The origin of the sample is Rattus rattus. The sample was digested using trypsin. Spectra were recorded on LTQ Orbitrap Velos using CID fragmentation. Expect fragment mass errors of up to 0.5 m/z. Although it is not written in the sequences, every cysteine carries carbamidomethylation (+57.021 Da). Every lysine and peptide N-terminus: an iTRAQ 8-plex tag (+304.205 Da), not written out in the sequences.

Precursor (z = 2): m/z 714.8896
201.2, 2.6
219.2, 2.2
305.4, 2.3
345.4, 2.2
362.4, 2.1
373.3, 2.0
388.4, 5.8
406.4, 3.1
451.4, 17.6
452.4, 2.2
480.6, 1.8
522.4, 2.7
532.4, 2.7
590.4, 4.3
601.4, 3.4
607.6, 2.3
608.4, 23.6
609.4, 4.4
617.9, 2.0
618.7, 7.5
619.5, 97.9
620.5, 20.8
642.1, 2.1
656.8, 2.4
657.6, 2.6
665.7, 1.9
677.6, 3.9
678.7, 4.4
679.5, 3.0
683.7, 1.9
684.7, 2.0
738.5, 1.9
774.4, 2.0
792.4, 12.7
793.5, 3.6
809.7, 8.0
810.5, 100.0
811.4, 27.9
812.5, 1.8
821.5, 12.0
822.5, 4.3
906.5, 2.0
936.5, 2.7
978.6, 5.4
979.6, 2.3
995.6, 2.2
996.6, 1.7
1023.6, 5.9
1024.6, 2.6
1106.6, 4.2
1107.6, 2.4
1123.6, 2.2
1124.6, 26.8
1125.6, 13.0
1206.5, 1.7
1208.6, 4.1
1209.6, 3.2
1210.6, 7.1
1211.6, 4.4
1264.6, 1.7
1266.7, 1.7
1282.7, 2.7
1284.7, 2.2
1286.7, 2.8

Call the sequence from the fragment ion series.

Precursor (2+) at m/z 714.8896: neutral mass 1427.765 Da.

y series | from C-terminus | start H2O + H+ (19.018):
y1 451.4: +432.4 = K(+304.21)
y2 522.4: +71.0 = A
y3 619.5: +97.1 = P
y5 821.5: +202.0 = possibly A + M, or D + S, or T + T (order not shown)
y6 936.5: +115.0 = D
y7 1023.6: +87.1 = S
End of the y ladder to MH+: 405.2 = T with the terminal +304.21

b series from the N-terminal end, starting value H+ (1.007):
b1 406.4: +405.4 = T with the terminal +304.21
b3 608.4: +202.0 = possibly A + M, or D + S, or T + T (order not shown)
b5 810.5: +202.1 = possibly A + M, or D + S, or T + T (order not shown)
b7 978.6: +168.1 = possibly A + P (order not shown)
Whole peptide (MH+, less water) minus the last b ion: 432.2 = K(+304.21)

Together the steps give TSD{202.1}PAK, with each open stretch written as its mass.

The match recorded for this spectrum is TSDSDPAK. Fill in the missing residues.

- SD: calculated 202.059, observed 202.1
Calculated mass 1427.772 Da; observed 1427.765 Da.

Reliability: 99%
Labelled peaks:
- b1, 406.4
- y1, 451.4
- y1 13C, 452.4
- y2, 522.4
- b3-H2O, 590.4
- y3-H2O, 601.4
- b3, 608.4
- b3 13C, 609.4
- y3, 619.5
- y3 13C, 620.5
- b5-H2O, 792.4
- b5-H2O 13C, 793.5
- b5, 810.5
- b5 13C, 811.4
- y5, 821.5
- y5 13C, 822.5
- y6, 936.5
- b7, 978.6
- b7 13C, 979.6
- y7, 1023.6
- y7 13C, 1024.6